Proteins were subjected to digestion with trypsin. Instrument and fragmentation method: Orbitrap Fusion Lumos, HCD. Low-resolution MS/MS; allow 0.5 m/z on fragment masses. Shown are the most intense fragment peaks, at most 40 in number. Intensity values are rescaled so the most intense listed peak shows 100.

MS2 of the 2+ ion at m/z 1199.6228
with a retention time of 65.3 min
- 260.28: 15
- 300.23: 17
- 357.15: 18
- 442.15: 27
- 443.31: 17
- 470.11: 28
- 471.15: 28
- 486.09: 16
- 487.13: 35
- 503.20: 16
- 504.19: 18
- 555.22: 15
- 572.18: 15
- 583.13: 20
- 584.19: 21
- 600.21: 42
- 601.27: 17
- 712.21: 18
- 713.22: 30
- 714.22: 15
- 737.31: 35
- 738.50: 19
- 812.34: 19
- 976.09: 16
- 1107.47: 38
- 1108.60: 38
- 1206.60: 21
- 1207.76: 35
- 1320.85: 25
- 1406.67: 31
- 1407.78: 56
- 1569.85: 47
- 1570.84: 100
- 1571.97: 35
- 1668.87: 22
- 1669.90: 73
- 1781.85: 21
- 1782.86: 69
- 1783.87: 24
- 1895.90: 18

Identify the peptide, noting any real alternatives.
- NGQGFILVYSLVNQQSFQDIK - very high, 99%

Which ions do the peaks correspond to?
y(2) = 260.28, b(3) = 300.23, b(4) = 357.15, b(5)-H2O = 486.09, b(5)-NH3 = 487.13, y(4) = 503.20, b(5) = 504.19, b(6)-NH3 = 600.21, b(6)-NH3 13C = 601.27, b(7)-H2O = 712.21, b(7)-NH3 = 713.22, b(7)-NH3 13C = 714.22, y(6) = 737.31, y(6) 13C = 738.50, b(8)-NH3 = 812.34, y(9) = 1107.47, y(10) = 1206.60, y(12) = 1406.67, y(13) = 1569.85, y(14) = 1668.87, y(15) = 1781.85, b(17) = 1895.90

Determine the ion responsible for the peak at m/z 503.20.
Ion y(4) is the peak at m/z 503.20: the last 4 residues (QDIK), charge 1+.

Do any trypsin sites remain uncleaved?
Zero missed sites.

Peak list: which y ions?
y2, y4, y6, y9, y10, y12, y13, y14 and y15.

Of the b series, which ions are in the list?
b3, b4, b5 and b17.